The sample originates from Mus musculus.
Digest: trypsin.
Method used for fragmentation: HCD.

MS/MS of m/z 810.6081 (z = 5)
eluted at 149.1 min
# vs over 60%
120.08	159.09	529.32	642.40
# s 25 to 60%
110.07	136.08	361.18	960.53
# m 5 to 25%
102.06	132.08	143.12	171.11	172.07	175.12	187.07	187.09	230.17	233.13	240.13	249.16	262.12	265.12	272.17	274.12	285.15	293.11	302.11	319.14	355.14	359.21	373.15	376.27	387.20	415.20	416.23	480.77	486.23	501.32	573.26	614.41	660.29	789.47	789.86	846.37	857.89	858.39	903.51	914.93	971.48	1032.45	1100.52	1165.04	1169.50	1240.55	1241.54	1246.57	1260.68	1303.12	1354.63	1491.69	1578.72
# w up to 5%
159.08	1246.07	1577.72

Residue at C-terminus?
R, that is, arginine.

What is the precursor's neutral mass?
Multiplying (m/z − 1.00728) by 5 gives a neutral mass of 4048.004 Da.

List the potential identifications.
1. [TMT6plex]-EGIIFNGIADWLYEEELLHSHIAHWWSPDGER, 0.90

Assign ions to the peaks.
immonium E: 102.06
immonium H: 110.07
immonium F: 120.08
immonium Y: 136.08
internal-GI-CO: 143.12
internal-AD-CO: 159.08
immonium W: 159.09
internal-GI: 171.11
internal-NG: 172.07
y1+: 175.12
internal-AD: 187.07
cleaved tag: 230.17
internal-FN: 262.12
internal-YE-CO: 265.12
internal-WS: 274.12
internal-NGI: 285.15
internal-YE: 293.11
internal-DW: 302.11
internal-FNG: 319.14
b1+: 359.21
y3+: 361.18
internal-ADW: 373.15
internal-DWL: 415.20
b2+: 416.23
internal-IADW: 486.23
a3+: 501.32
b3+: 529.32
y5+: 573.26
a4+: 614.41
b4+: 642.40
y6+: 660.29
b5+: 789.47
y7+: 846.37
y14++: 857.89
y14++ isotope: 858.39
b6+: 903.51
b7+: 960.53
y8+: 1032.45
y9+: 1169.50
y10+: 1240.55
y10+ isotope: 1241.54
y20++: 1246.07
y13+: 1577.72
y13+ isotope: 1578.72